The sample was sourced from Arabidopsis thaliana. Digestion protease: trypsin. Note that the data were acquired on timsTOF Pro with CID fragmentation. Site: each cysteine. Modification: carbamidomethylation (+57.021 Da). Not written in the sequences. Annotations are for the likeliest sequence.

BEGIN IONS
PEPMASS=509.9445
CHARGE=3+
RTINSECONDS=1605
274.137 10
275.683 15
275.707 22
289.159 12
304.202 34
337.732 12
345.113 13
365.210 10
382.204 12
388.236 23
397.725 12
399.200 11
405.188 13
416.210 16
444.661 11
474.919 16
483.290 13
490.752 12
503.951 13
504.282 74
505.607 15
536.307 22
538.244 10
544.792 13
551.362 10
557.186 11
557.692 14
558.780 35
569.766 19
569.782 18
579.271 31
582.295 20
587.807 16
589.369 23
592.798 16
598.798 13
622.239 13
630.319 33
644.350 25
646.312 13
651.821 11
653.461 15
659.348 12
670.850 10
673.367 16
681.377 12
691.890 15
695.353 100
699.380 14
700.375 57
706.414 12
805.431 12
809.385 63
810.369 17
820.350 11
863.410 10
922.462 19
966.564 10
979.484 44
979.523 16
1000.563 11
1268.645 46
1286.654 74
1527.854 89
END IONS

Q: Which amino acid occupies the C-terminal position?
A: Arginine, i.e. R.

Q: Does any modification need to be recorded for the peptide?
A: Modifications to report: none.

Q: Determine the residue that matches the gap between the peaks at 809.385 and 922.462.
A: The residue mass of leucine or isoleucine (L/I) is 113.084, which matches the gap of 113.077.

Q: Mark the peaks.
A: 289.16: y2 +NR | 388.24: y3 +V | 809.39: y6 +NCF | 405.19: y6++ | 922.46: y7 +I | 979.48: y8 +G | 558.78: y9++ +H | 1286.65: y11 +IG | 700.38: y12++ +I | 503.95: parent-H2O+++ | 504.28: parent-NH3+++

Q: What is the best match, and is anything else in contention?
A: KIIGHGINCFVNR
Assignment confidence: almost certain